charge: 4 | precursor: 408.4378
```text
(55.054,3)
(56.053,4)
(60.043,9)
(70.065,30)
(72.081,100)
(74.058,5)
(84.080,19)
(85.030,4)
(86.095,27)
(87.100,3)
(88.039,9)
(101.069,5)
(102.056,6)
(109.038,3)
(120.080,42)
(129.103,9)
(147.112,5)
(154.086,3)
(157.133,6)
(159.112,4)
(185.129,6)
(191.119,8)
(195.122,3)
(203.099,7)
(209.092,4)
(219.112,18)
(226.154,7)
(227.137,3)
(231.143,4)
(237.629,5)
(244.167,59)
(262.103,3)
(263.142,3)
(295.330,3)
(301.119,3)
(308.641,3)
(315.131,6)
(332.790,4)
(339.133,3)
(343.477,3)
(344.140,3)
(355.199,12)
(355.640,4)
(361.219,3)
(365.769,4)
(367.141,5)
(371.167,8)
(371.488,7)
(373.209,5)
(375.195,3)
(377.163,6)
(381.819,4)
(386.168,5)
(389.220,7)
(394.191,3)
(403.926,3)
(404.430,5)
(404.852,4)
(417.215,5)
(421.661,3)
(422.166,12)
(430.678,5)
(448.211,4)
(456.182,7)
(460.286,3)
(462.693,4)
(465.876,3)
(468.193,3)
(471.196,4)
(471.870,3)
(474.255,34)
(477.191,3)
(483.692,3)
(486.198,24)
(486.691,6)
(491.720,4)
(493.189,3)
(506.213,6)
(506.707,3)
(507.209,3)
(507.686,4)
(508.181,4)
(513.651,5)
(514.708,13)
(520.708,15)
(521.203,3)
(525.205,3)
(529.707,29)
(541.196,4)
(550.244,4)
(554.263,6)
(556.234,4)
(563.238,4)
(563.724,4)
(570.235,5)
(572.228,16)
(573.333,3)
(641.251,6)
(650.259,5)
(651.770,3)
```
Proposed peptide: FAIGVDSDQSVTEPK with a calcium ion in place of two protons (+37.947 Da); the site is not settled
Reliability: 90%
Source protein: ABC transporter (HFX_1477, I3R4M5); Protein positions: 277-291
Assigned peaks: y1 at 147.11; y2 at 244.17; y3 at 373.21; y4 at 474.26; y4^2 at 237.63; y5 at 573.33; y8^2 at 471.20; y9^2 at 514.71; y10^2 at 572.23; b2 at 219.11; b4 at 389.22; y1-H2O at 129.10; y2-H2O at 226.15; y2-NH3 at 227.14; y3-H2O at 355.20; y8-NH3^2 at 462.69; y10-NH3^2 at 563.72; a2 at 191.12; internal AI-CO at 157.13; internal AI at 185.13; imm S at 60.04; imm P at 70.07; imm V at 72.08; imm K-NH3 at 84.08; imm L/I at 86.10; imm D at 88.04; imm E at 102.06; imm F at 120.08; imm L/I isotope at 87.10

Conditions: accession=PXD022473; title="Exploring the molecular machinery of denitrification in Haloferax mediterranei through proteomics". The sample is from Haloferax mediterranei ATCC 33500. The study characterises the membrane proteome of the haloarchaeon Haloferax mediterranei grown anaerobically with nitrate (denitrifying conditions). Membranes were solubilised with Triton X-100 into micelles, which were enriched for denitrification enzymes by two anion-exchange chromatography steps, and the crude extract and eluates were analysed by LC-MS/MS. Conditions of this sample: strain: R-4 (ATCC 33500); material: membrane fraction (detergent micelles); genotype: wild type; treatment: anaerobic with 50 mM nitrate (denitrifying); time: 6 days anaerobic incubation; medium: 20% salt water with 0.5% yeast extract; extract: Triton X-100 solubilised membrane proteins; method: reversed-phase peptide LC, positive ESI QTOF, Auto MS/MS. Proteins were cut into peptides with trypsin. Method used for fragmentation: CID.